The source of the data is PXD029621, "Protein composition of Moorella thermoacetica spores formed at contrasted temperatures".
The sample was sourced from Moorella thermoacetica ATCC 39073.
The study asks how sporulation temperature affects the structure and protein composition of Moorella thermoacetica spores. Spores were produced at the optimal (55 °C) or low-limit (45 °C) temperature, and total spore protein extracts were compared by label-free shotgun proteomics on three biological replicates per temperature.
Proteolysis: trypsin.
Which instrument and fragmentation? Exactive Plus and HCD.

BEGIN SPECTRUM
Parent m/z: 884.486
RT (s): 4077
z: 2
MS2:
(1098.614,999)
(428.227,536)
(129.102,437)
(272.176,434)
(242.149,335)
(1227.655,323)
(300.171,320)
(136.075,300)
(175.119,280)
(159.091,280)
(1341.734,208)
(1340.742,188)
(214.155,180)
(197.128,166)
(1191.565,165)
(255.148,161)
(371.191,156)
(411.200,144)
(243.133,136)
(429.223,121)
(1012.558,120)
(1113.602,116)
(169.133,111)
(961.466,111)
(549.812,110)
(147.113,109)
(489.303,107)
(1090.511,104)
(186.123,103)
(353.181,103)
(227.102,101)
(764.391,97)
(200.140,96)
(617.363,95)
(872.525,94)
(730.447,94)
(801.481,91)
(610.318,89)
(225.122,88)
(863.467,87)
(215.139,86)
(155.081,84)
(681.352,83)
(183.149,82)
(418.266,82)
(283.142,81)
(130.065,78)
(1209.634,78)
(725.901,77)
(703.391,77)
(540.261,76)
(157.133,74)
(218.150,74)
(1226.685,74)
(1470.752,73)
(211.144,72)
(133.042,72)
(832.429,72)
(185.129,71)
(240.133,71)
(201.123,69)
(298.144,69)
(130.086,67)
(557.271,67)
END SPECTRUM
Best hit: WLQIEPEAALQATVAK
Assignment confidence: 0.99
Other possibilities: none
Modified residues: none; Molecular formula: C81H130N20O24; Monoisotopic mass: 1766.9567 Da; Intensity explained: 67%; Bonds covered: 12 of 15; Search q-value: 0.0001; Source protein: MazG family protein (Moth_0084, Q2RMB6); Residues: 435-450; Neutral mass: 1766.957 Da; Residues the ladder does not order: W1-L2, P6-E7, T13-V14
Fragment ions:
129.102 y1-H2O
130.086 y1-NH3
147.113 y1
157.133 AL-CO internal
159.091 Imm-W
185.129 AL internal
200.140 y2-H2O
201.123 y2-NH3
214.155 LQ-CO internal
215.139 IE-CO internal
218.150 y2
225.122 IE-H2O internal
227.102 EP internal
242.149 LQ internal
243.133 IE internal
272.176 a2
300.171 b2
353.181 QIE-H2O internal
371.191 QIE internal
411.200 b3-NH3
418.266 y4
428.227 b3
489.303 y5
549.812 y11(2+)
610.318 PEAALQ internal
617.363 y6
725.901 y14-H2O(2+)
730.447 y7
801.481 y8
872.525 y9
1098.614 y11
1227.655 y12
1340.742 y13
1341.734 y13 iso1
Probably mixed in: QALEAEKPLLEAGLTEEEWQTLR, charge 3, m/z 885.46; its peaks: y1 175.119, y5 703.391, y6 832.429, y8 1090.511, y9 1191.565